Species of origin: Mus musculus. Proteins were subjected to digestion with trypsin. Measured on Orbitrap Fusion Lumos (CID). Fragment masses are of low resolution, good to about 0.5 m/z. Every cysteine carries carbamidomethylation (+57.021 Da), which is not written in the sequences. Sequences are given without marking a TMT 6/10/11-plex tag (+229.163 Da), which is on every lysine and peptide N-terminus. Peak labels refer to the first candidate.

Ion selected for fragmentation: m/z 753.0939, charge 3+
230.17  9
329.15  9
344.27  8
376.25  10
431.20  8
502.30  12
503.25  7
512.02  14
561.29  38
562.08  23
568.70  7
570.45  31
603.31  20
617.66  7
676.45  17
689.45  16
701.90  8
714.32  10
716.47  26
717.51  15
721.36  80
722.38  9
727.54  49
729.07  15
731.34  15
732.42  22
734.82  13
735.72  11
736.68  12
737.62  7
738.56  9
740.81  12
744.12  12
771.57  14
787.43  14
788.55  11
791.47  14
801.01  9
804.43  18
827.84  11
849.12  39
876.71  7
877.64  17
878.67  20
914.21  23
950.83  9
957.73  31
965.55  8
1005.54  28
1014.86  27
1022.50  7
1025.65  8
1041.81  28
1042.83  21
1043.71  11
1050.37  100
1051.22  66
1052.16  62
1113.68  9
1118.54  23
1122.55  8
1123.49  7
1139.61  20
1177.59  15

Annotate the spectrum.
344.27 b1+ | 376.25 y1+ | 431.20 b2+ | 502.30 b3+ | 561.29 y4+ | 570.45 y9++ | 603.31 b4+ | 676.45 y5+ | 716.47 b5+ | 717.51 b5+ isotope | 771.57 y12++ | 787.43 b6+ | 791.47 b12++ | 827.84 y13++ | 849.12 b13++ | 877.64 b14++ | 878.67 y14++ | 914.21 y15++ | 957.73 y16++ | 1005.54 b7+ | 1118.54 b8+ | 1139.61 y9+

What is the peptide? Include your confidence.
- NSATLAW[Dioxidation]LPPLRDGGAK	0.90